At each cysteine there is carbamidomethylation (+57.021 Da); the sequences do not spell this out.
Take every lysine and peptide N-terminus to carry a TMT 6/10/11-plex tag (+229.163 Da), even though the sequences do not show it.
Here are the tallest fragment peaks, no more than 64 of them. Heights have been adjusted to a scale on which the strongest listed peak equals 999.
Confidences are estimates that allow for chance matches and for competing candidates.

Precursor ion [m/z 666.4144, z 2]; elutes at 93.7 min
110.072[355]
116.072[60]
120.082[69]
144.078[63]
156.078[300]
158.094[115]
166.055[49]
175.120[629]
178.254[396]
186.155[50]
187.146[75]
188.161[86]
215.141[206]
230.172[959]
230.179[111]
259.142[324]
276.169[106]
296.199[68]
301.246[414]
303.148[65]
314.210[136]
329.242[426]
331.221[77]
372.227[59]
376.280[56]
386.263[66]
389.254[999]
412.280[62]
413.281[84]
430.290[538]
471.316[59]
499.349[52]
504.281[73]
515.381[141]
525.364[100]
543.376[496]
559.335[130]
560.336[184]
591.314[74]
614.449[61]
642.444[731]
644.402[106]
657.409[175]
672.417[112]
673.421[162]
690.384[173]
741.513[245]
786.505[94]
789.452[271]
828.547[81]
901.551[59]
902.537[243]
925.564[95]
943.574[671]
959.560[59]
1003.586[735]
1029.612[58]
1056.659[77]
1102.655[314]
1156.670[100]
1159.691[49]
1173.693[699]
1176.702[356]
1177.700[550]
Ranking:
  VTIVVSDITR, very strong, 99%
Modifications: only the fixed ones; Molecular formula: C56[13C]4H107N14[15N]O18; Calculated monoisotopic mass: 1330.8023 Da; Mass error: +9.0 ppm; Bonds covered: 9 of 9; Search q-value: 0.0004; Source protein: Uncharacterized protein (Dhaf_1524, B8FP51); Residues: 65-74; Organism: Desulfitobacterium hafniense
Annotation: y1-17 158.094, y1 175.120, TI-28 internal 187.146, TI internal 215.141, intact tag 230.172, y2-17 259.142, y2 276.169, TIV-18 internal 296.199, a1 301.246, TIV internal 314.210, b1 329.242, y3-17 372.227, y3 389.254, b2-18 412.280, TIVV internal 413.281, b2 430.290, y4 504.281, a3 515.381, b3-18 525.364, b3 543.376, y5 591.314, a4 614.449, b4 642.444, precursor-18^2+ 657.409, y6 690.384, b5 741.513, y7 789.452, b6 828.547, y8 902.537, b7-18 925.564, b7 943.574, y9 1003.586, b8 1056.659

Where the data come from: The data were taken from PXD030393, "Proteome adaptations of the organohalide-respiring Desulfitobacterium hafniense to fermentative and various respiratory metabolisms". The origin of the sample is Desulfitobacterium hafniense DCB-2. The sample: strain: DCB-2; material: cells; extract: OFF-Gel peptide fraction; fraction: 04. Proteolysis: trypsin. Fragmentation was carried out by HCD, with Orbitrap Fusion Lumos as the instrument.